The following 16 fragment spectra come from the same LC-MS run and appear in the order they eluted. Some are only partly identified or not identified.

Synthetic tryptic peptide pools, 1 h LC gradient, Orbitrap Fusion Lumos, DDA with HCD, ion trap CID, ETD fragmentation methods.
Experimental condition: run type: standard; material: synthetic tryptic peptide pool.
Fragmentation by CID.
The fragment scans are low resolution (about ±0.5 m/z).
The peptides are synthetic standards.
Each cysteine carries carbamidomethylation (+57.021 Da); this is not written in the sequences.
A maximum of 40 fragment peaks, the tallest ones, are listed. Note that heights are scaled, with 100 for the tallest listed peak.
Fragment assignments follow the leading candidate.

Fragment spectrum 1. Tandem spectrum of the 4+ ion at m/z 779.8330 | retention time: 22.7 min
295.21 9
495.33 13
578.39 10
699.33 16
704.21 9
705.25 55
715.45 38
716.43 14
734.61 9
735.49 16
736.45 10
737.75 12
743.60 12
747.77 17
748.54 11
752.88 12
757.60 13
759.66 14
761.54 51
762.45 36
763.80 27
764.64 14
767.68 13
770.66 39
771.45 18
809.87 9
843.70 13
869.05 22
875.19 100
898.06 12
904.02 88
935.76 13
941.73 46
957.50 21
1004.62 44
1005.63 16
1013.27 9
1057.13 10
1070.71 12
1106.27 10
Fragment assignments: y6 at 578.39, y10 at 1004.62, y17++ at 843.70, y20++ at 1013.27, y21++ at 1070.71, y22++ at 1106.27, y23+++ at 761.54, y26+++ at 875.19, y27+++ at 904.02, y28+++ at 941.73, b2 at 295.21, b4 at 495.33, b20++ at 1057.13, b20+++ at 705.25, y22+++ or b21+++ at 737.75, y10 isotope at 1005.63
Top hit: M(ox)M(ox)LSPDQAADSDHPSSAHSDPESLGGTDTK
Match probability: 0.90
Not ruled out: none found
Precursor error: +1.5 ppm
Observed mass: 3115.303 Da

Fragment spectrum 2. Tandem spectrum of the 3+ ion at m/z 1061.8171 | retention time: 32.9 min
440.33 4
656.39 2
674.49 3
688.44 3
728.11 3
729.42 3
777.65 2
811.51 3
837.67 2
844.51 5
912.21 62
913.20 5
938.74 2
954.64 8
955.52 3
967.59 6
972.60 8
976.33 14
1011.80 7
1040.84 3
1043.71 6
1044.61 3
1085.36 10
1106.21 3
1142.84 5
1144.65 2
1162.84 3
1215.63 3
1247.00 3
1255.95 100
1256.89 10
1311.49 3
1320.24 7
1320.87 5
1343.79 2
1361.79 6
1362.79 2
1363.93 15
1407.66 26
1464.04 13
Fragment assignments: y14++ at 777.65, y17++ at 912.21, y19++ at 1011.80, y20++ at 1085.36, y21++ at 1142.84, y23++ at 1255.95, y24++ at 1320.24, y25++ at 1363.93, y27++ at 1464.04, b6 at 674.49, y7-H2O at 688.44, b4-H2O at 440.33, b6-H2O at 656.39, b11-H2O at 1215.63, y18++ or y27+++ at 976.33
Top hit: EQISSEPEDFAQPGDVYSQRDVTGTGENK
Match probability: 0.90
Not ruled out: none found
Precursor error: +0.6 ppm
Observed mass: 3182.429 Da

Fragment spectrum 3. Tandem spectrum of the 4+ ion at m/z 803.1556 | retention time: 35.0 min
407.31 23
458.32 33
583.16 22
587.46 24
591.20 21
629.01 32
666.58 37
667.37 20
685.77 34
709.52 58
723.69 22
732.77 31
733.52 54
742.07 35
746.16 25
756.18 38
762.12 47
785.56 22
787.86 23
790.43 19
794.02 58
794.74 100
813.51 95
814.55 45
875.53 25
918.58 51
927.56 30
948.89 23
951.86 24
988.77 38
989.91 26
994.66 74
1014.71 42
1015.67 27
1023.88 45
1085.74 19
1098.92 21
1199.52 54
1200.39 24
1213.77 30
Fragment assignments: y3 at 458.32, y4 at 587.46, y6 at 813.51, y6++ at 407.31, y7 at 927.56, y8 at 1014.71, y9 at 1085.74, y11 at 1213.77, y18++ at 1023.88, y26+++ at 948.89, y27+++ at 994.66, b11++ at 583.16, b16+++ at 591.20, b17+++ at 629.01, b18+++ at 666.58, b19+++ at 685.77, b20+++ at 709.52, b21++ at 1098.92, b22+++ at 762.12, b23++ at 1199.52, b25+++ at 875.53, b26+++ at 918.58, y6 isotope at 814.55, y8 isotope at 1015.67
Top hit: TQHTSLPLSKAPENEHLLGAASNPEEPWR
Match probability: 0.90
Not ruled out: none found
Precursor error: +1.0 ppm
Observed mass: 3208.593 Da

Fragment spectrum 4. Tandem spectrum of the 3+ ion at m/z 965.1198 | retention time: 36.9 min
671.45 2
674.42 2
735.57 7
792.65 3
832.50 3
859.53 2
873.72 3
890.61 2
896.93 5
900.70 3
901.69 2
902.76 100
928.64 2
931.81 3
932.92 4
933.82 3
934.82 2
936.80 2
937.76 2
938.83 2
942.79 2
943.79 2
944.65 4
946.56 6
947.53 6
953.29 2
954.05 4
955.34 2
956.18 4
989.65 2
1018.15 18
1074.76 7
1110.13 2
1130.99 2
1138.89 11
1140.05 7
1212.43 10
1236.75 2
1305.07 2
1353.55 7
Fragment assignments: y6 at 674.42, y8 at 832.50, y16++ at 735.57, y17++ at 792.65, y19++ at 954.05, y21++ at 1018.15, y22++ at 1074.76, y23++ at 1110.13, y24++ at 1138.89, y25++ at 1212.43, y28+++ at 902.76, b9 at 859.53
Top hit: TSPGQFGALGACYNPGGQLGGASAGAYHAR
Match probability: 0.99
Not ruled out: none found
Precursor error: +0.5 ppm
Observed mass: 2892.338 Da

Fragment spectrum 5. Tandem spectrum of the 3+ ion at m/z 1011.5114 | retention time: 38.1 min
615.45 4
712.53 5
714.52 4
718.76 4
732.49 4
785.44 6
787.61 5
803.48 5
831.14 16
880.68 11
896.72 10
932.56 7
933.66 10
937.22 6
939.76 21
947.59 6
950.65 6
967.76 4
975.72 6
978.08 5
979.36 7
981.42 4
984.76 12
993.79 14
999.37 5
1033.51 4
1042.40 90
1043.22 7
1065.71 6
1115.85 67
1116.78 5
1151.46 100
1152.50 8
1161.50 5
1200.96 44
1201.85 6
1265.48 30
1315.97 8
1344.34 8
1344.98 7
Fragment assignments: y5 at 615.45, y6 at 712.53, y9 at 1065.71, y13++ at 787.61, y14++ at 831.14, y15++ at 880.68, y16++ at 937.22, y17++ at 993.79, y18++ at 1042.40, y19++ at 1115.85, y20++ at 1151.46, y21++ at 1200.96, y22++ at 1265.48, y23++ at 1315.97, y24++ at 1344.34, y24+++ at 896.72, y25+++ at 939.76, b7 at 732.49, b8 at 803.48, y25-H2O+++ at 933.66, b18++ or y17-H2O++ at 984.76
Top hit: TDEGTEVAFPLLVSHRSQPQQPSQPQR
Match probability: 0.99
Not ruled out: none found
Precursor error: +0.4 ppm
Observed mass: 3031.512 Da

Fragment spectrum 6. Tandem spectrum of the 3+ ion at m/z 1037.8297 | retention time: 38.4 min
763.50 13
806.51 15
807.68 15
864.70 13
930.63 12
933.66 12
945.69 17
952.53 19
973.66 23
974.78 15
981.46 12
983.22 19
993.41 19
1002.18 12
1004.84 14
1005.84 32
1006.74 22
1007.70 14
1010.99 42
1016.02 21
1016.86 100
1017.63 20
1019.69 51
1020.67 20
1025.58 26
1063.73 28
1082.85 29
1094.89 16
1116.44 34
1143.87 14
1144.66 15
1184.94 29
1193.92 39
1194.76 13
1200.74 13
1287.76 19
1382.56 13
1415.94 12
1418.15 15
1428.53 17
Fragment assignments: y8 at 806.51, y11 at 1063.73, y12 at 1200.74, y13 at 1287.76, y14 at 1415.94, y18++ at 864.70, y23++ at 1116.44, y24++ at 1184.94, y27++ at 1382.56, y28++ at 1418.15, y28+++ at 945.69, b22-H2O++ at 1144.66
Top hit: NYAFTM(ox)HYPAATLAGAQSHGSIFSGTAAPR
Match probability: 0.90
Not ruled out: none found
Precursor error: +0.1 ppm
Observed mass: 3110.467 Da

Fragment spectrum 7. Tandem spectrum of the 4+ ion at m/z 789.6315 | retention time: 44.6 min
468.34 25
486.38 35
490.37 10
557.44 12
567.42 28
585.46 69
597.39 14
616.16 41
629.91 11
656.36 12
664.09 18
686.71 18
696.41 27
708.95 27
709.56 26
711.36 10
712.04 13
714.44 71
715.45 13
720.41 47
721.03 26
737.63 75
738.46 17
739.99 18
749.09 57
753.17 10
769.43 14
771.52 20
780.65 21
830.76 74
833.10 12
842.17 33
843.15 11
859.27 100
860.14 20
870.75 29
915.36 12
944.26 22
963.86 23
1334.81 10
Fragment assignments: y12++ at 616.16, y13++ at 708.95, y14++ at 737.63, y15++ at 830.76, y16++ at 859.27, y17++ at 915.36, y18++ at 944.26, y18+++ at 629.91, y20+++ at 696.41, b6 at 656.36, b13++ at 664.09, b14++ at 720.41, b15++ at 749.09, b16++ at 842.17, b17++ at 870.75, b18++ at 963.86, y8-NH3 at 769.43, b15-H2O++ at 739.99, y7-H2O or b14-H2O++ at 711.36
Top hit: DTEGPRQGDLEAGLGWGWPLHPGSNQGAPR
Match probability: 0.90
Not ruled out: none found
Precursor error: -0.0 ppm
Observed mass: 3154.497 Da

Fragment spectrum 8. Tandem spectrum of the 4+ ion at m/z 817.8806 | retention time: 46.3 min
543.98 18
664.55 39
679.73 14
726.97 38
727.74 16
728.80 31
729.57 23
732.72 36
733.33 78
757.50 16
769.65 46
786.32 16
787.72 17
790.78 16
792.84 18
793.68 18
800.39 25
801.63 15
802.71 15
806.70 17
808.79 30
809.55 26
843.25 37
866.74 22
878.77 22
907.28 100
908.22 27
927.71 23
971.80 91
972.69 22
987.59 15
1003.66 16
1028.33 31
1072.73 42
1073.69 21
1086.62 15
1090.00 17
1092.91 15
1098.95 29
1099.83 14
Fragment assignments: y13++ at 769.65, y14++ at 843.25, y15++ at 878.77, y16++ at 907.28, y17++ at 971.80, y18++ at 1028.33, b8 at 987.59, b9 at 1086.62, b9++ at 543.98, b11++ at 664.55, b13++ at 757.50, b14++ at 792.84, b15++ at 866.74, b12++ or y19+++ at 728.80
Top hit: HQCEDIFGVQLEGAFPDTM(ox)TKCAELLSR
Match probability: 0.90
Not ruled out: none found
Precursor error: -2.0 ppm
Observed mass: 3267.493 Da

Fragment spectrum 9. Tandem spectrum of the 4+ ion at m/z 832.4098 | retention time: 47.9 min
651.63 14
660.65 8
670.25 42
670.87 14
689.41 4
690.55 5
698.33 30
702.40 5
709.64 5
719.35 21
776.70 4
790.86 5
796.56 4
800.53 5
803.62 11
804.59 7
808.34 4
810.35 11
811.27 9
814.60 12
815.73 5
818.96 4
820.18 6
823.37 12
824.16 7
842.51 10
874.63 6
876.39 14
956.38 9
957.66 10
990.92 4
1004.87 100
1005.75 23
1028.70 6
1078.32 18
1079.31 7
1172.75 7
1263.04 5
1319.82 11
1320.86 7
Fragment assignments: y16++ at 956.38, y17++ at 1004.87, y17+++ at 670.25, y18++ at 1078.32, y18+++ at 719.35, y23+++ at 842.51, b6 at 702.40, b7 at 803.62, b9 at 957.66, b12 at 1172.75, b13 at 1319.82, b13++ at 660.65, y7-NH3 at 689.41, b13-H2O++ at 651.63, b7 isotope at 804.59, b13 isotope at 1320.86
Top hit: LKESLMTPGSGAFPYQSDFWQHLQSSGLSK
Match probability: 0.90
Not ruled out: none found
Precursor error: +0.7 ppm
Observed mass: 3325.610 Da

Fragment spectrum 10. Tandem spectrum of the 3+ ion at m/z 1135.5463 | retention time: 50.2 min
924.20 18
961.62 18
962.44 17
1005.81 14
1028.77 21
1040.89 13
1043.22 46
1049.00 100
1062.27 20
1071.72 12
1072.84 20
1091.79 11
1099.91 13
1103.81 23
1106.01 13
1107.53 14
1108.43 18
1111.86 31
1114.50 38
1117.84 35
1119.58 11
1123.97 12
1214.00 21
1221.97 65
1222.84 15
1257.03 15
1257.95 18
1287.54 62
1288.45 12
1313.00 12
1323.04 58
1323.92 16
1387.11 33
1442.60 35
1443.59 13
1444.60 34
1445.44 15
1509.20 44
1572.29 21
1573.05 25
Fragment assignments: y16++ at 924.20, y17++ at 1005.81, y18++ at 1062.27, y21++ at 1221.97, y22++ at 1287.54, y23++ at 1323.04, y25++ at 1444.60, y26++ at 1509.20, y27++ at 1573.05, y27+++ at 1049.00, b10 at 1119.58
Top hit: FLQEDQAMGVYLYGELM(ox)VSEDARQQQLAR
Match probability: 0.90
Not ruled out: none found
Precursor error: -0.2 ppm
Observed mass: 3403.617 Da

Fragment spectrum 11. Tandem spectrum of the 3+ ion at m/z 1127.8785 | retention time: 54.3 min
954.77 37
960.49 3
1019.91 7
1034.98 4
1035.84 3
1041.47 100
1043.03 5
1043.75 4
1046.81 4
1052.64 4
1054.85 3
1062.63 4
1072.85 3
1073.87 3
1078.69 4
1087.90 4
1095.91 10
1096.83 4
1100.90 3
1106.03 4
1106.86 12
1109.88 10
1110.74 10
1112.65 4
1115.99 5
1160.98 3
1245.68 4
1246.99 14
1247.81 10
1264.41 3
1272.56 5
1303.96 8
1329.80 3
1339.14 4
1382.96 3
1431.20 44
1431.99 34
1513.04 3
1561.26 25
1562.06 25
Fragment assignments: y21++ at 1246.99, y23++ at 1339.14, y24++ at 1382.96, y25++ at 1431.20, y25+++ at 954.77, y26++ at 1513.04, y27++ at 1561.26, y27+++ at 1041.47
Top hit: M(ox)LPYPSALGDQYWEEILLPKNGENVETMK
Match probability: 0.90
Not ruled out: none found
Precursor error: -5.1 ppm
Observed mass: 3380.614 Da

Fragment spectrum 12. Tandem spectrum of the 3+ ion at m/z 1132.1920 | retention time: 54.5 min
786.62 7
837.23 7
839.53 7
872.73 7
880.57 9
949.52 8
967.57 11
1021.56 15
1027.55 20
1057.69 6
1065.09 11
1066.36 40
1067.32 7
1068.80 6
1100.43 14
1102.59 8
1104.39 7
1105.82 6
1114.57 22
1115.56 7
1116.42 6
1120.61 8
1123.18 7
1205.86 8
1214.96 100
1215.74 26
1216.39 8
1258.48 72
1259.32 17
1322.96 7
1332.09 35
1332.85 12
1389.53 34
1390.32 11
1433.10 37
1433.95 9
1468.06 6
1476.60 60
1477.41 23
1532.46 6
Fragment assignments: y6 at 839.53, y13++ at 786.62, y14++ at 837.23, y15++ at 872.73, y18++ at 1066.36, y21++ at 1214.96, y22++ at 1258.48, y23++ at 1332.09, y24++ at 1389.53, y25++ at 1433.10, y26++ at 1476.60, y27+++ at 1027.55, y28+++ at 1065.09, b8 at 880.57, b9 at 967.57, y21-H2O++ at 1205.86, b9-H2O or y25-H2O+++ at 949.52
Top hit: DSIQSSDFSPTVNCLATGSWDSTVHIWDLR
Match probability: 0.90
Not ruled out: none found
Precursor error: -0.9 ppm
Observed mass: 3393.554 Da

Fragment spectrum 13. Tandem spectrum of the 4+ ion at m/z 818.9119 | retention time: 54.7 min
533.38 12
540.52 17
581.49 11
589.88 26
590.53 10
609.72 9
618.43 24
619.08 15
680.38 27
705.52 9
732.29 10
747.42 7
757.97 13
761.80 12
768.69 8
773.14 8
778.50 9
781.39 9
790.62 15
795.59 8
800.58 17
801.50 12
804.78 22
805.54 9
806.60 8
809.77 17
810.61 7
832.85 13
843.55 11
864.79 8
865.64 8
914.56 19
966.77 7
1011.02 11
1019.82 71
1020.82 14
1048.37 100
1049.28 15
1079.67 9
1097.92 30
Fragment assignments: y4 at 533.38, y5 at 680.38, y6 at 843.55, y17++ at 1019.82, y18++ at 1048.37, y19++ at 1097.92, y19+++ at 732.29, y20+++ at 781.39, b7 at 778.50, b10 at 1079.67, b10++ at 540.52, b11++ at 589.88, b12++ at 618.43, b15++ at 773.14
Top hit: GEHNLLNPGFVGPLVNIHTGDTFYFPNFR
Match probability: 0.90
Not ruled out: none found
Precursor error: -0.6 ppm
Observed mass: 3271.618 Da

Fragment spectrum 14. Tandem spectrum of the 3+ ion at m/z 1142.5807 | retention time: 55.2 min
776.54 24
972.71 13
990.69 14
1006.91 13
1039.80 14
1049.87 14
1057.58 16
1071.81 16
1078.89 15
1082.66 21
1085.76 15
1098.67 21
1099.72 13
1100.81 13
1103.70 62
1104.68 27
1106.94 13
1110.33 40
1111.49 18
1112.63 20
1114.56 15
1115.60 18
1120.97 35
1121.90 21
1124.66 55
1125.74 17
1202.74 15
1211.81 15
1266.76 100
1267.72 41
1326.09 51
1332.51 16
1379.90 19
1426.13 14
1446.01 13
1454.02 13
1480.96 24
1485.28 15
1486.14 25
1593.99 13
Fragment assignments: y9 at 1103.70, y10 at 1266.76, y11 at 1379.90, y12 at 1480.96, y13 at 1593.99, y23++ at 1326.09, y25++ at 1426.13, b6 at 776.54, b8 at 972.71, b13 at 1446.01, y9-H2O at 1085.76, b19-H2O++ at 1071.81, y9 isotope at 1104.68, y10 isotope at 1267.72
Top hit: KNWFSLPVTATAENCILTIYPYM(ox)AIHLDK
Match probability: 0.90
Not ruled out: none found
Precursor error: +0.1 ppm
Observed mass: 3424.720 Da

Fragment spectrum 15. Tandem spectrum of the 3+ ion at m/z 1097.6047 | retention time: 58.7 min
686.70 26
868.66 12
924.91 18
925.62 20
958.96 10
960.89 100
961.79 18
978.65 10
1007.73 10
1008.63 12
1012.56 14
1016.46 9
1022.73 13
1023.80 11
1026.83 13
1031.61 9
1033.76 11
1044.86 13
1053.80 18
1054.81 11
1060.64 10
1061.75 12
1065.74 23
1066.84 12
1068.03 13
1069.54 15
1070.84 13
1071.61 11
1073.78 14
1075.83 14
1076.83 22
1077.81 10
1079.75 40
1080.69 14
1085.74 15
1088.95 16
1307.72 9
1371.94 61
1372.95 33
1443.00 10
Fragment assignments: y12 at 1371.94, y13 at 1443.00, b9 at 1065.74, b15++ at 868.66, b16++ at 924.91, b17++ at 960.89, y9-H2O or y18-H2O++ at 1012.56, b9 isotope at 1066.84, y12 isotope at 1372.95
Top hit: HIPPCIHIPLANVCILAPPM(ox)LNPIIYGIK
Match probability: 0.60
Not ruled out: none found
Observed mass: 3289.792 Da

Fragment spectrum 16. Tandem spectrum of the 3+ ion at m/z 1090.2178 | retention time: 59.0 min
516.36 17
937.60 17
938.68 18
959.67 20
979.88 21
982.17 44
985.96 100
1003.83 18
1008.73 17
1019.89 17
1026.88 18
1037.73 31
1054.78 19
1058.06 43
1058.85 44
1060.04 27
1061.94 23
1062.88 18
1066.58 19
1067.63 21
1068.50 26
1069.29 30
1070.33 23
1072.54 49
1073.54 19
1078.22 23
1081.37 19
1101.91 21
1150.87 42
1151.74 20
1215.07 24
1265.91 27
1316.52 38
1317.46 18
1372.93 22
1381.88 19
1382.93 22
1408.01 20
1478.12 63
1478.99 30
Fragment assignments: y4 at 516.36, y18++ at 1058.06, y19++ at 1101.91, y21++ at 1215.07, y22++ at 1265.91, y23++ at 1316.52, y24++ at 1372.93, y26++ at 1478.12, y26+++ at 985.96, b11 at 1067.63, b10-NH3 at 937.60
Top hit: GSGIPLLTTNLSPQCLSLLHAMVAYDPDER
Match probability: 0.90
Not ruled out: none found
Precursor error: +1.5 ppm
Observed mass: 3267.632 Da